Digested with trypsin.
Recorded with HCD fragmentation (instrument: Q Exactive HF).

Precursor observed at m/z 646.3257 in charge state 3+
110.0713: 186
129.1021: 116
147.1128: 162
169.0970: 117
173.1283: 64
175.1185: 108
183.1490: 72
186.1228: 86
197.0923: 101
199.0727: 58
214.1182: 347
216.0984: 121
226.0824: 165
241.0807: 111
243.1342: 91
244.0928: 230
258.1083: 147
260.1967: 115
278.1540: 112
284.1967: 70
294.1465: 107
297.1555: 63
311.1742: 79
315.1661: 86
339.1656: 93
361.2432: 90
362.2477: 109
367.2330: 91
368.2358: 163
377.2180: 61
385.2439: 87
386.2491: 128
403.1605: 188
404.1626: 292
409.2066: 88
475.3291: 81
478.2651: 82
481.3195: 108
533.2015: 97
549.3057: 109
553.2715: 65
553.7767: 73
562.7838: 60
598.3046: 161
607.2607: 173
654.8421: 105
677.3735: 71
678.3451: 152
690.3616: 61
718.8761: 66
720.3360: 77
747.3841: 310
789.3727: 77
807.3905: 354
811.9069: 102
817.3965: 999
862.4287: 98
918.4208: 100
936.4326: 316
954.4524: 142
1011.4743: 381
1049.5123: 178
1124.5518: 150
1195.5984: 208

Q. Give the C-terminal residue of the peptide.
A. Residue: arginine (R).

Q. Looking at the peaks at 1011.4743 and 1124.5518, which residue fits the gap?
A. It works out to 113.0775, which fits leucine or isoleucine (L/I) (residue mass 113.0841).

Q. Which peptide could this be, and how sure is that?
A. VNTEGGAIALGHPLGASGC(cam)R
Certainty: 0.99
Alternatives: none found

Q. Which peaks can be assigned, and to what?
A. 175.1185 [y1], 607.2607 [y6], 720.3360 [y7], 817.3965 [y8], 409.2066 [y8(2+)], 954.4524 [y9], 1011.4743 [y10], 1124.5518 [y11], 562.7838 [y11(2+)], 1195.5984 [y12], 598.3046 [y12(2+)], 654.8421 [y13(2+)], 690.3616 [y14(2+)], 718.8761 [y15(2+)], 747.3841 [y16(2+)], 811.9069 [y17(2+)], 862.4287 [y18(2+)], 214.1182 [b2], 315.1661 [b3], 553.7767 [y11-H2O(2+)], 197.0923 [b2-NH3], 297.1555 [b3-H2O], 186.1228 [a2], 216.0984 [internal-NT], 110.0713 [imm. H]
Likely interfering peptide: ENLEEEATVMK, charge 2, m/z 646.81; its peaks: 147.1128 [y1], 244.0928 [b2], 278.1540 [y2], 377.2180 [y3], 478.2651 [y4], 549.3057 [y5], 678.3451 [y6], 807.3905 [y7], 936.4326 [y8], 1049.5123 [y9]